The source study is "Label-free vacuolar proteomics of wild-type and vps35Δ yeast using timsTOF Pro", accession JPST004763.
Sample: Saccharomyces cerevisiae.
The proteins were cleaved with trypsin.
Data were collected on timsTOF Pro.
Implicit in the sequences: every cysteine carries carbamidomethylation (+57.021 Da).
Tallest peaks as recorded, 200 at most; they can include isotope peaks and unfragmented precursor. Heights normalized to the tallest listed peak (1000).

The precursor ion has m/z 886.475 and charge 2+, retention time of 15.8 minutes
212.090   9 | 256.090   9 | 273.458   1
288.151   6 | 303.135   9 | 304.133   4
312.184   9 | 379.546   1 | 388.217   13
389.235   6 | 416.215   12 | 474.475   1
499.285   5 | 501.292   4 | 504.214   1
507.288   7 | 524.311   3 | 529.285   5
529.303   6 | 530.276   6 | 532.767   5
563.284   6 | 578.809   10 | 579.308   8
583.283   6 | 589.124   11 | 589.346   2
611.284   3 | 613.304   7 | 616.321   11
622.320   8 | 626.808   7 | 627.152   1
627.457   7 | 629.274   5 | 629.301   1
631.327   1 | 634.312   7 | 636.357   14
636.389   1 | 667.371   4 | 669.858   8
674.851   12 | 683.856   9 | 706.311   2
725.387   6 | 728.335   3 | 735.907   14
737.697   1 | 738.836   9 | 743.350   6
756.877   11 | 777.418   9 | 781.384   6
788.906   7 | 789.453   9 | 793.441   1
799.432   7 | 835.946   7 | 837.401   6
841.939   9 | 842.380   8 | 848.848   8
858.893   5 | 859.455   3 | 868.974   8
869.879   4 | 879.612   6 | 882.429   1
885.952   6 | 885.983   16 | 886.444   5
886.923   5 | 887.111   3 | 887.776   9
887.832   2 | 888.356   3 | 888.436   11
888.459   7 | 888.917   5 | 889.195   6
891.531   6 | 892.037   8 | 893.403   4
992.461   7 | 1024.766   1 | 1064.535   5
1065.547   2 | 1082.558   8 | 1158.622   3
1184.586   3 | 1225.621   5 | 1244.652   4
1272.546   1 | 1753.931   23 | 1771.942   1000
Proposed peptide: TSNIISHETVTSLELK - toss-up, 60%
Interpreted peaks: 389.235 = y3 +ELK, 589.346 = y5 +SL, 578.809 = y10^2, 622.320 = y11^2 +S, 835.946 = y15^2, 303.135 = b3 +TSN, 416.215 = b4 +I, 529.303 = b5 +I, 616.321 = b6 +S, 882.429 = b8 +HE, 1082.558 = b10 +TV, 756.877 = b14^2, 1225.621 = y11-H2O, 669.858 = y12-H2O^2, 1064.535 = b10-H2O, 532.767 = b10-H2O^2, 626.808 = b12-H2O^2, 683.856 = b13-NH3^2, 388.217 = a4, 1771.942 = precursor, 579.308 = y10^2 M+1, 1065.547 = b10-H2O M+1